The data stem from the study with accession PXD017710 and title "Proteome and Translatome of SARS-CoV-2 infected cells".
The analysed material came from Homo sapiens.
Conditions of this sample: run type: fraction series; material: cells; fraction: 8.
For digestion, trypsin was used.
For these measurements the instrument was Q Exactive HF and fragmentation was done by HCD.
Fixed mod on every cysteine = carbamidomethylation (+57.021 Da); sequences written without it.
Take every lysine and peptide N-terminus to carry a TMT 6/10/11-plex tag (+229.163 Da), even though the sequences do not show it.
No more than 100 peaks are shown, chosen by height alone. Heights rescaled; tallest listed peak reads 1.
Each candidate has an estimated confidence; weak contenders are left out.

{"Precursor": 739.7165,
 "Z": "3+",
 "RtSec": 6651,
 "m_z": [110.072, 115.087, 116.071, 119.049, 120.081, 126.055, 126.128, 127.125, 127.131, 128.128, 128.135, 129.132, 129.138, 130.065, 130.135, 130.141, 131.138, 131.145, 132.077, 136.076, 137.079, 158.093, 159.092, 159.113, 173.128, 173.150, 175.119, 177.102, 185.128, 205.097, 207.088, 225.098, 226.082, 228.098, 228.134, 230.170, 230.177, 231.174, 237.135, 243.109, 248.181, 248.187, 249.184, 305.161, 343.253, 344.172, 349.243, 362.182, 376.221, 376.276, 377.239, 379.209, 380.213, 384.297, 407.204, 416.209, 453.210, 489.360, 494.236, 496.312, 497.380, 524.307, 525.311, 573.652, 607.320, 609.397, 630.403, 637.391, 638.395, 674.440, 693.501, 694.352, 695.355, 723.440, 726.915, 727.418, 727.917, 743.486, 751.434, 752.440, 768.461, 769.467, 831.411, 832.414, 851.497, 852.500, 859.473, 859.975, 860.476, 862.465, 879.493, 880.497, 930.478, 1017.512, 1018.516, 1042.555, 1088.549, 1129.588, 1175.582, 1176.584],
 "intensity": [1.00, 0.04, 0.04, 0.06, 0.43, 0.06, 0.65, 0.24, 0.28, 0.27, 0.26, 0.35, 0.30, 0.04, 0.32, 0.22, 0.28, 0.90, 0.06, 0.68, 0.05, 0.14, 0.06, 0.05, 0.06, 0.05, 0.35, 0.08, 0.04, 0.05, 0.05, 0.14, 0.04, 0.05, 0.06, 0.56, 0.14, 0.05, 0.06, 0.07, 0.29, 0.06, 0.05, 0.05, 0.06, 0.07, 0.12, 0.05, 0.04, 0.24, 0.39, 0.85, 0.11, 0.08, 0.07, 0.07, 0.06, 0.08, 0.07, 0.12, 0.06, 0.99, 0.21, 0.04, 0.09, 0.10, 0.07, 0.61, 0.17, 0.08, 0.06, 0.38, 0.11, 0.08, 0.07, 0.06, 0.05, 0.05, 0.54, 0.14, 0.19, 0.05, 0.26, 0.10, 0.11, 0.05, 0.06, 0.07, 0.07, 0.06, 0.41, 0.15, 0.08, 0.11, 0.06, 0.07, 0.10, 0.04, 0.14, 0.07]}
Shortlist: {"FFLNQYSASVHSLDGFR": "99%"}
Modifications: only the fixed ones; Formula: C100[13C]4H150N25[15N]O28; Monoisotopic mass: 2216.1217 Da; Matched intensity: 84%; Bond coverage: 15 of 16; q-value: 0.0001; Neutral mass: 2216.128 Da; Residues whose order the peaks leave open: G15-F16
Peak identities:
110.072  Imm-H
120.081  Imm-F
126.128  reporter
127.125  reporter
127.131  reporter
128.128  reporter
128.135  reporter
129.132  reporter
129.138  reporter
130.135  reporter
130.141  reporter
131.138  reporter
131.145  reporter
136.076  Imm-Y
137.079  Imm-Y isotope
158.093  y1-NH3
175.119  y1
177.102  internal GF-CO
205.097  internal GF
207.088  internal HS-H2O
225.098  internal HS
228.134  internal LN
230.170  whole tag
231.174  whole tag isotope
237.135  internal VH
243.109  internal NQ
305.161  y2-NH3
349.243  a1
362.182  y3-NH3
377.239  b1
379.209  y3
380.213  y3 isotope
407.204  y7-H2O++
416.209  y7++
453.210  internal HSLD
494.236  y4
496.312  a2
524.307  b2
525.311  b2 isotope
607.320  y5
609.397  a3
637.391  b3
638.395  b3 isotope
694.352  y6
695.355  y6 isotope
723.440  a4
751.434  b4
752.440  b4 isotope
831.411  y7
832.414  y7 isotope
851.497  a5
852.500  a5 isotope
879.493  b5
880.497  b5 isotope
930.478  y8
1017.512  y9
1018.516  y9 isotope
1042.555  b6
1088.549  y10
1129.588  b7
1175.582  y11
1176.584  y11 isotope